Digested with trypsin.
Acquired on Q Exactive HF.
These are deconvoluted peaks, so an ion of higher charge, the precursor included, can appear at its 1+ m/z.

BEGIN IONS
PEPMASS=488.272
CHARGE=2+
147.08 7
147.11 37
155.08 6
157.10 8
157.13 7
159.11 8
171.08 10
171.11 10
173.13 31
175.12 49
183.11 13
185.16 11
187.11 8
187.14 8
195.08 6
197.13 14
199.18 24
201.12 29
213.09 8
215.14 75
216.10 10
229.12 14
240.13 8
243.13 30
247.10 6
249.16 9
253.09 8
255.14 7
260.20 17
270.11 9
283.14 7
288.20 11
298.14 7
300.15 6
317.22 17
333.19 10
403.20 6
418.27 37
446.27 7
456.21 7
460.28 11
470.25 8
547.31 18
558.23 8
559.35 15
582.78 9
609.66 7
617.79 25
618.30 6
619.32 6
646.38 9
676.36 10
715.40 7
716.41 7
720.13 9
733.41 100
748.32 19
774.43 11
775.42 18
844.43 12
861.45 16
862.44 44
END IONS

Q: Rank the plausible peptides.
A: IESVETGLK 99%

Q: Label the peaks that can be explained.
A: y1 at 147.11, y2 at 260.20, y3 at 317.22, y4 at 418.27, y5 at 547.31, y6 at 646.38, y7 at 733.41, y8 at 862.44, b2 at 243.13, y4-NH3++ at 201.12, y7-H2O at 715.40, y8-H2O at 844.43, a2 at 215.14, int(SV-CO) at 159.11, int(GL) at 171.11, int(SV) at 187.11, int(VE) at 229.12